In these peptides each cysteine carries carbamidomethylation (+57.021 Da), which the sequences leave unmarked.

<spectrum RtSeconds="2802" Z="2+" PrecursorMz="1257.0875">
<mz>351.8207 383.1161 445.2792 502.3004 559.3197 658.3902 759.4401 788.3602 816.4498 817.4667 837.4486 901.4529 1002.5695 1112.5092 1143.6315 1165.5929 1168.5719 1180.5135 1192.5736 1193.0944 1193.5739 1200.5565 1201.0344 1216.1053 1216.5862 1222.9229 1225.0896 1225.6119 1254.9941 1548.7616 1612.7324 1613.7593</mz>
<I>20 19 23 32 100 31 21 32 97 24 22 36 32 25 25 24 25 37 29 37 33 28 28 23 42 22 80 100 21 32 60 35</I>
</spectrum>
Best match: LPM(ox)QTSNICDTSM(ox)SVGTVGGQGIK (confidence 90%)
Calculated mass: 2512.1608 Da
Share of listed intensity explained: 52%
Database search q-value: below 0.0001
Taxon: Homo sapiens
Measured neutral mass: 2512.160 Da
Peak annotations: 445.2792 [y4+]; 502.3004 [y5+]; 559.3197 [y6+]; 658.3902 [y7+]; 759.4401 [y8+]; 788.3602 [b7+]; 816.4498 [y9+]; 837.4486 [b8-CH4SO+]; 901.4529 [b8+]; 1002.5695 [y11+]; 1112.5092 [b10-CH4SO+]; 1200.5565 [y23++]; 1225.0896 [precursor-CH4SO++]; 1612.7324 [y16+]

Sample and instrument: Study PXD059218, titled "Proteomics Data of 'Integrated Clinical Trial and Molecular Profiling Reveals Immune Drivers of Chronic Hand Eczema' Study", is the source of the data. Source organism: Homo sapiens. Sample conditions: material: skin. The enzyme used for digestion was trypsin. Fragmentation was carried out by HCD, with Orbitrap Exploris 480 as the instrument.